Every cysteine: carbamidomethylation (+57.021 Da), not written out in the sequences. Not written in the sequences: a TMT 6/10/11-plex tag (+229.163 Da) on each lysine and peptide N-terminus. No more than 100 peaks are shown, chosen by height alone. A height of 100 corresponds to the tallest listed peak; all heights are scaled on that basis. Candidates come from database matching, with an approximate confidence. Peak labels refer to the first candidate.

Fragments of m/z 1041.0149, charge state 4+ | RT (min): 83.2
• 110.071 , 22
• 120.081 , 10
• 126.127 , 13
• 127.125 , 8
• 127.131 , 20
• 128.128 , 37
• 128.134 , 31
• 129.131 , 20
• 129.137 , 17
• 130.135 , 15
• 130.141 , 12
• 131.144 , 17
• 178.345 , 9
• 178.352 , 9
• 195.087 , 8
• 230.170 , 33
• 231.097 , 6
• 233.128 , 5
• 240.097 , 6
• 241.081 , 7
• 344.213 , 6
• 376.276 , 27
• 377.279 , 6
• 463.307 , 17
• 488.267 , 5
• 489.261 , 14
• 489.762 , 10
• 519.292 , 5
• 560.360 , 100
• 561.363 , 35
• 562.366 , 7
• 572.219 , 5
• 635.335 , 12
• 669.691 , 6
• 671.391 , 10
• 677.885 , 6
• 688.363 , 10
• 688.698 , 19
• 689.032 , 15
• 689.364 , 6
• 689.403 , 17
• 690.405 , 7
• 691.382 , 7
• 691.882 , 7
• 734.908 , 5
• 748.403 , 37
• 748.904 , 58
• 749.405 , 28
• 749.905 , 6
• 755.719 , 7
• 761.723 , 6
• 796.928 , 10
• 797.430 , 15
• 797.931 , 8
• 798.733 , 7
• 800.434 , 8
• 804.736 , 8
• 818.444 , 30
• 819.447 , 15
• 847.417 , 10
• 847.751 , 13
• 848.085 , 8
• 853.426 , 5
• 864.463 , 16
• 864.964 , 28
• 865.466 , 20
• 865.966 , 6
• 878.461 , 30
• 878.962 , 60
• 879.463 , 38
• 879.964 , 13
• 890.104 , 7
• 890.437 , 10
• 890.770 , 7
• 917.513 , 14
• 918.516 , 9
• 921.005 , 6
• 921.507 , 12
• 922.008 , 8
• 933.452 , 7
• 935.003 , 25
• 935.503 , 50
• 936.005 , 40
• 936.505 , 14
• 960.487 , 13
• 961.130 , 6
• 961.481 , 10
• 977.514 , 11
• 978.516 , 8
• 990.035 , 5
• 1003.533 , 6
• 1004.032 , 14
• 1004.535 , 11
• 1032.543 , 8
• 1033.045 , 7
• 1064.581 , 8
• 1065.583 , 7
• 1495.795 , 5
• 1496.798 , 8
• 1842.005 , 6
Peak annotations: y(1) +K at 376.276, y(2) +S at 463.307, y(3) +P at 560.360, y(4) +E at 689.403, y(5) +E at 818.444, y(6) +V at 917.513, y(7) +F at 1064.581, b(1) +N at 344.213, b(3) +GS at 488.267, b(4) +F at 635.335, b(6) +WR at 977.514, b(6)++ at 489.261, b(10)++ at 691.382, b(11) +N at 1495.795, b(11)++ at 748.403, b(12)++ +P at 796.928, b(13)++ +Y at 878.461, b(14)++ +L at 935.003, b(15)++ +H at 1003.533, b(16)+++ +G at 688.363, y(4)-H2O at 671.391, y(5)-H2O at 800.434, b(6)-NH3 at 960.487, int(HG) at 195.087, int(ET) at 231.097, int(PPPLN) at 519.292, imm(H) at 110.071, imm(F) at 120.081, cleaved tag at 230.170, reporter ion at 126.127, reporter ion at 127.125, reporter ion at 127.131, reporter ion at 128.128, reporter ion at 128.134, reporter ion at 129.131, reporter ion at 129.137, reporter ion at 130.135, reporter ion at 130.141, reporter ion at 131.144, y(1) 13C at 377.279, b(6)++ 13C at 489.762, y(3) 13C at 561.363, y(3) 13C2 at 562.366, b(16)+++ 13C at 688.698, b(16)+++ 13C2 at 689.032, b(16)+++ 13C3 at 689.364, y(4) 13C at 690.405, b(10)++ 13C at 691.882, b(11)++ 13C at 748.904, b(11)++ 13C2 at 749.405, b(11)++ 13C3 at 749.905, b(12)++ 13C at 797.430, b(12)++ 13C2 at 797.931, y(5) 13C at 819.447, b(13)++ 13C at 878.962, b(13)++ 13C2 at 879.463, b(13)++ 13C3 at 879.964, y(6) 13C at 918.516, b(14)++ 13C at 935.503, b(14)++ 13C2 at 936.005, b(14)++ 13C3 at 936.505, b(6) 13C at 978.516, b(15)++ 13C at 1004.032, b(15)++ 13C2 at 1004.535, y(7) 13C at 1065.583, b(11) 13C at 1496.798
Top hit: NGSFWRPPPLNPYLHGMSEEQETEAFVEEPSK
Certainty: high
Alternative assignments: none found
Modified residues: only the fixed ones
Chemical formula: C182[13C]8H280N44[15N]2O57S
Mass error: -1.2 ppm
Intensity explained: 81%
Backbone bonds with an ion: 18 of 31
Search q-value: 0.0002
Neutral mass: 4160.030 Da
Residues whose order the peaks leave open: G2-S3, W5-R6, P7-L10, M17-A25

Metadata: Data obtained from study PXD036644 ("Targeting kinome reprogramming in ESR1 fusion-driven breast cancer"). Organisms in this study: Homo sapiens and Mus musculus. Sample details: material: patient-derived xenograft tumor; clinical group: ER-positive breast cancer; fraction: 05. Protease for the digest: trypsin. Recorded with HCD fragmentation (instrument: LTQ Orbitrap).